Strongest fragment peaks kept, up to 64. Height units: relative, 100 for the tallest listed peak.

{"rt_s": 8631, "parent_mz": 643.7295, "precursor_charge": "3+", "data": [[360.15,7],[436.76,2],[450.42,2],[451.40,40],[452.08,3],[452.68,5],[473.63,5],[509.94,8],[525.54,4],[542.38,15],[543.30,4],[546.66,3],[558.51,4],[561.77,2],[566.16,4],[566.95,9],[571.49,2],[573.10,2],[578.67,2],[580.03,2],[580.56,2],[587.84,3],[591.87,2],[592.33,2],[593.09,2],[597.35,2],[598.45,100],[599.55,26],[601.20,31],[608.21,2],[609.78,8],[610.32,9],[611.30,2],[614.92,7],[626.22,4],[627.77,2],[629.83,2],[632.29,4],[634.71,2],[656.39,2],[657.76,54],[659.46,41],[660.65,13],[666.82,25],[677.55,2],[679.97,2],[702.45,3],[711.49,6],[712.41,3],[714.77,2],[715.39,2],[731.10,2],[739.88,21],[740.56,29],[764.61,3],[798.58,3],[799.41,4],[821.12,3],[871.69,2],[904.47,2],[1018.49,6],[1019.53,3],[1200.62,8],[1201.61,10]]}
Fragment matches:
ion	m/z
y1 +K(+304.21)	451.40
y2 +F	598.45
y3 +I	711.49
y4 +S	798.58
b3 +(+304.21)-QLL	659.46
b6 +PFD	1018.49
b6++	509.94
b8++ +LS	610.32
b9++ +I	666.82
b8-H2O	1200.62
b8-H2O++	601.20
b9-H2O++	657.76
b10++ or y10-H2O++	739.88
y2 13C	599.55
b3 13C	660.65
y3 13C	712.41
b6 13C	1019.53
Candidate: (+304.21)-QLLPFDLSIFK(+304.21)
Confidence: 99%
Explained intensity: 68%; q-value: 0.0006; Source protein: Nischarin (Nisch, Q80TM9); Protein positions: 208-218; Protein's organism: Mus musculus; Cleavage: one end was not made by the enzyme; Order not fixed by the main ion series: Q1-L3, P4-D6

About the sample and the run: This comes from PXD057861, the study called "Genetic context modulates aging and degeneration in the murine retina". The biological material was derived from Mus musculus. Conditions of this sample: material: retina; mixed conditions: nine mouse strains at 4, 12 and 18 months, both sexes, plus pooled carrier channel. Proteolysis was carried out with trypsin. Recorded with CID fragmentation (instrument: Orbitrap Eclipse). Low-resolution MS/MS; allow 0.5 m/z on fragment masses.